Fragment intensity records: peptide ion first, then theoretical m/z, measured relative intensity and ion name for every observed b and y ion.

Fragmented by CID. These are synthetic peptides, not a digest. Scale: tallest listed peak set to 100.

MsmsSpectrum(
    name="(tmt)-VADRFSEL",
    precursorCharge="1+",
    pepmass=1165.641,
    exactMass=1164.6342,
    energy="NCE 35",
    mz=[329.24, 400.28, 515.30, 651.35, 671.40, 766.37, 818.47, 837.41, 905.50, 1034.55],
    intensity=[1, 4, 27, 100, 16, 6, 4, 5, 11, 94],
    annotation=["b1", "b2", "b3", "y5", "b4", "y6", "b5", "y7", "b6", "b7"]
)

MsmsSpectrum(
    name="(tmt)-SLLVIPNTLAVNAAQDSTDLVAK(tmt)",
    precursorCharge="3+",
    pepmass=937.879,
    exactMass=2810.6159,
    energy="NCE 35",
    mz=[317.20, 330.24, 376.28, 430.29, 438.27, 447.31, 539.30, 543.37, 546.38, 603.33, 638.85, 642.44, 659.47, 674.37, 731.39, 755.52, 774.49, 780.93, 816.44, 852.58, 872.99, 875.54, 923.51, 962.57, 966.62, 980.53, 1029.06, 1067.67, 1077.60, 1085.60, 1135.13, 1180.75, 1191.68, 1205.66, 1248.22, 1251.79, 1276.69, 1347.73, 1350.86, 1461.77, 1464.90, 1535.94, 1606.97, 1631.88, 1735.03, 1850.06, 1937.09],
    intensity=[1, 1, 53, 7, 2, 100, 4, 9, 33, 7, 3, 37, 26, 9, 5, 96, 19, 7, 11, 33, 22, 13, 25, 16, 7, 7, 9, 10, 36, 3, 9, 18, 4, 8, 3, 12, 9, 3, 27, 4, 5, 5, 5, 4, 4, 1, 2],
    annotation=["b1", "y4^2+", "y1", "b2", "y6^2+", "y2", "y8^2+", "b3", "y3", "y9^2+", "y10^2+", "b4", "y4", "y11^2+", "y12^2+", "b5", "y5", "y13^2+", "y14^2+", "b6", "y15^2+", "y6", "y16^2+", "y7", "b7", "y17^2+", "y18^2+", "b8", "y8", "y19^2+", "y20^2+", "b9", "y21^2+", "y9", "y22^2+", "b10", "y10", "y11", "b11", "y12", "b12", "b13", "b14", "y14", "b15", "b16", "b17"]
)

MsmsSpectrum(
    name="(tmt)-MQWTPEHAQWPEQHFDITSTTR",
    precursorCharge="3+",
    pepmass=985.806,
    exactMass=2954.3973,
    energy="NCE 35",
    mz=[361.21, 377.21, 464.25, 489.27, 539.27, 565.29, 570.28, 603.30, 605.80, 667.82, 669.83, 675.35, 678.38, 716.35, 762.87, 776.40, 793.41, 809.39, 811.39, 873.45, 875.91, 908.93, 939.94, 940.47, 977.46, 1002.49, 1008.47, 1041.98, 1077.53, 1082.01, 1090.51, 1139.55, 1141.04, 1196.06, 1205.59, 1210.59, 1234.07, 1246.59, 1290.10, 1298.10, 1334.63, 1338.65, 1340.63, 1391.15, 1431.69, 1524.73, 1617.77, 1816.86],
    intensity=[5, 5, 5, 19, 5, 11, 54, 8, 22, 8, 100, 19, 35, 38, 24, 49, 22, 27, 14, 14, 11, 22, 16, 41, 22, 35, 11, 8, 32, 3, 16, 38, 43, 3, 14, 16, 8, 5, 8, 3, 8, 19, 8, 5, 76, 11, 11, 14],
    annotation=["b1", "y3", "y4", "b2", "y9^2+", "y5", "b7^2+", "y10^2+", "b8^2+", "y11^2+", "b9^2+", "b3", "y6", "y12^2+", "b10^2+", "b4", "y7", "y13^2+", "b11^2+", "b5", "b12^2+", "y15^2+", "b13^2+", "y8", "y16^2+", "b6", "b14^2+", "y17^2+", "y9", "b15^2+", "y18^2+", "b7", "y19^2+", "b17^2+", "y10", "b8", "y20^2+", "b18^2+", "b19^2+", "y21^2+", "y11", "b9", "b20^2+", "b21^2+", "y12", "b10", "y13", "y15"]
)

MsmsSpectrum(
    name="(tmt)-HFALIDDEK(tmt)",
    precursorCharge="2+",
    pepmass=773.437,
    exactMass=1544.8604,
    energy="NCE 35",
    mz=[367.23, 368.19, 376.28, 505.32, 514.30, 585.33, 620.35, 698.42, 735.37, 811.50, 848.46, 926.53, 961.54, 1032.58, 1041.56, 1170.60, 1179.65],
    intensity=[40, 4, 27, 100, 35, 41, 78, 58, 53, 34, 50, 77, 34, 54, 79, 15, 67],
    annotation=["b1", "y4^2+", "y1", "y2", "b2", "b3", "y3", "b4", "y4", "b5", "y5", "b6", "y6", "y7", "b7", "b8", "y8"]
)

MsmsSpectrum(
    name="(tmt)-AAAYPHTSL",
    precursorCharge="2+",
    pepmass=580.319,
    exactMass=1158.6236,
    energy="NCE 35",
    mz=[301.21, 320.18, 372.24, 420.73, 430.22, 443.28, 457.24, 471.26, 514.77, 554.29, 606.34, 703.40, 717.36, 788.39, 840.46, 859.43],
    intensity=[3, 4, 5, 61, 2, 18, 20, 100, 54, 34, 88, 8, 3, 1, 20, 2],
    annotation=["b1", "y3", "b2", "b6^2+", "y8^2+", "b3", "y4", "b7^2+", "b8^2+", "y5", "b4", "b5", "y6", "y7", "b6", "y8"]
)

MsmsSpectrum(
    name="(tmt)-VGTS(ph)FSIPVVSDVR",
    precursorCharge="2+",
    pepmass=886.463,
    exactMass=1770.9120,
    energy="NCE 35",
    mz=[274.19, 329.24, 386.26, 389.21, 442.76, 476.25, 486.28, 487.31, 575.31, 643.31, 654.31, 674.38, 693.84, 722.35, 771.44, 801.37, 971.55, 1001.49, 1098.54, 1118.62, 1197.61, 1285.62, 1296.68, 1383.71, 1386.67, 1443.69, 1498.74, 1597.81],
    intensity=[32, 13, 6, 4, 4, 6, 4, 10, 12, 10, 4, 8, 7, 5, 100, 31, 22, 17, 3, 36, 7, 2, 7, 7, 3, 7, 27, 11],
    annotation=["y2", "b1", "b2", "y3", "y8^2+", "y4", "y9^2+", "b3", "y5", "y11^2+", "b4", "y6", "y12^2+", "y13^2+", "y7", "b5", "y9", "b7", "b8", "y10", "b9", "y11", "b10", "b11", "y12", "y13", "b12", "b13"]
)

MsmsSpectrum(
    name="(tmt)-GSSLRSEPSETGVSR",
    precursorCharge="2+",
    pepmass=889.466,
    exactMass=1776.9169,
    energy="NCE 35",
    mz=[361.22, 374.22, 418.24, 461.26, 519.29, 574.34, 602.80, 630.33, 648.33, 659.34, 702.86, 709.36, 730.44, 735.36, 746.37, 758.89, 802.41, 817.47, 832.42, 946.52, 961.46, 1043.57, 1048.49, 1130.60, 1204.59, 1259.64, 1360.69, 1417.71, 1491.74, 1516.78, 1603.81],
    intensity=[2, 4, 4, 4, 46, 6, 4, 14, 6, 8, 6, 16, 10, 4, 8, 22, 30, 28, 100, 74, 6, 2, 24, 2, 2, 50, 4, 4, 2, 2, 14],
    annotation=["y3", "b2", "y4", "b3", "y5", "b4", "y11^2+", "b10^2+", "y6", "y12^2+", "y13^2+", "b12^2+", "b5", "y7", "y14^2+", "b13^2+", "b14^2+", "b6", "y8", "b7", "y9", "b8", "y10", "b9", "y11", "b10", "b11", "b12", "y14", "b13", "b14"]
)

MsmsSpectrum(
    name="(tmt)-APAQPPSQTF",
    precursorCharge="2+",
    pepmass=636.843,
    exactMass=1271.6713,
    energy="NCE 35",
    mz=[267.13, 301.21, 395.19, 469.30, 579.28, 597.36, 676.33, 804.39, 878.49, 972.48, 1006.55],
    intensity=[4, 9, 1, 11, 5, 100, 98, 12, 4, 17, 10],
    annotation=["y2", "b1", "y3", "b3", "y5", "b4", "y6", "y7", "b7", "y9", "b8"]
)

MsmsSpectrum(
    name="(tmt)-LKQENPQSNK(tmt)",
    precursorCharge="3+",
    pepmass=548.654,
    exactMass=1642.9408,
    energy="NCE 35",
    mz=[353.21, 364.73, 376.28, 401.73, 421.75, 458.76, 470.28, 471.35, 490.32, 523.28, 534.31, 577.35, 587.31, 599.41, 634.84, 651.35, 705.41, 728.45, 802.46, 842.49, 916.50],
    intensity=[2, 2, 6, 100, 9, 18, 8, 6, 14, 4, 23, 24, 6, 2, 3, 1, 3, 11, 12, 27, 1],
    annotation=["y4^2+", "b4^2+", "y1", "y5^2+", "b5^2+", "y6^2+", "b6^2+", "b2", "y2", "y7^2+", "b7^2+", "y3", "y8^2+", "b3", "b9^2+", "y9^2+", "y4", "b4", "y5", "b5", "y6"]
)